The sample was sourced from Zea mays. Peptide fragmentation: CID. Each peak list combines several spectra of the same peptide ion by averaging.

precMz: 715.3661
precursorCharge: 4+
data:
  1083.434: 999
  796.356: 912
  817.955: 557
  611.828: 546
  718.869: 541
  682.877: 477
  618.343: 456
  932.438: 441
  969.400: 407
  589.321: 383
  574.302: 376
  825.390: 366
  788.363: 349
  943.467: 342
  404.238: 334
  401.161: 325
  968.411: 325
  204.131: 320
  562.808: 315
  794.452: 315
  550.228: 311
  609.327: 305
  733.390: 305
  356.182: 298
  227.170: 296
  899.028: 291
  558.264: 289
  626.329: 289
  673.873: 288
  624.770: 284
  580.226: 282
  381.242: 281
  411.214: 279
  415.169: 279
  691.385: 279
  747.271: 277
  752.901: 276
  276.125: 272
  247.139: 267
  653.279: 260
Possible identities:
  IGGTPAVIHYLLEQGLLDGDC(cam)MTVTGK 90%
Theoretical neutral mass: 2857.4354 Da
Peak labels: [(204.131, "y2 +GK"), (404.238, "y4 +VT"), (796.356, "y7 +C(cam)MT"), (968.411, "y9 +GD"), (1083.434, "y10 +D"), (618.343, "b12^2"), (682.877, "b13^2 +E"), (691.385, "b8-H2O"), (609.327, "b12-H2O^2"), (673.873, "b13-H2O^2"), (381.242, "internal PAVI"), (401.161, "internal LDGD")]